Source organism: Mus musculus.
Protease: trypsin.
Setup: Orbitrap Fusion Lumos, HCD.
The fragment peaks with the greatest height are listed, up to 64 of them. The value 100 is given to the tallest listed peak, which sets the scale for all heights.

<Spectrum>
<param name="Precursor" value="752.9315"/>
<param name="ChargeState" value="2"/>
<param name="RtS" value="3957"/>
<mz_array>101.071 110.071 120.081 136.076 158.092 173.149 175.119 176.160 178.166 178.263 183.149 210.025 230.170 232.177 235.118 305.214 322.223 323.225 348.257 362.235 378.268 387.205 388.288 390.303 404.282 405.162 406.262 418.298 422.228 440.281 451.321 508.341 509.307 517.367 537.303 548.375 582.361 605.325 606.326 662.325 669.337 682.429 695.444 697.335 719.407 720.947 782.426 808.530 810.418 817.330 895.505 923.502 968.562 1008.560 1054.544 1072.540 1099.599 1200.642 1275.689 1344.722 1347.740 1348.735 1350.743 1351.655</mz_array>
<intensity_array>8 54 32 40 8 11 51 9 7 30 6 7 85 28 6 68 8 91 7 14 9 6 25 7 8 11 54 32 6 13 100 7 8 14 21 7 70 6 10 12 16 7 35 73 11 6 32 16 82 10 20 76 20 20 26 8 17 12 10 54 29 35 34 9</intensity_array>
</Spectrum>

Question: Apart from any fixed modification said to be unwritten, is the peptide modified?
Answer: Yes, this peptide carries a TMTpro tag on the N-terminus, carbamidomethylation on C3 and a TMTpro tag on K7.

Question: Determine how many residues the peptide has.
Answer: 7 amino acid residues.

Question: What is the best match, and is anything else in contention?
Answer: [+304.2071]-TMC[+57.0215]LIMK[+304.2071]
Estimated confidence: confident, 99%

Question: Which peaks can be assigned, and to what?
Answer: 451.321 is y1, 810.418 is b4, 923.502 is b5, 697.335 is b3, 582.361 is y2, 305.214 is whole tag, 406.262 is b1, 695.444 is y3, 782.426 is a4, 1054.544 is b6, 537.303 is b2, 968.562 is y5, 895.505 is a5, 1099.599 is y6, 808.530 is y4, 669.337 is a3, 405.162 is internal MC[+57.0215]L, 378.268 is a1, 509.307 is a2, 387.205 is internal C[+57.0215]LI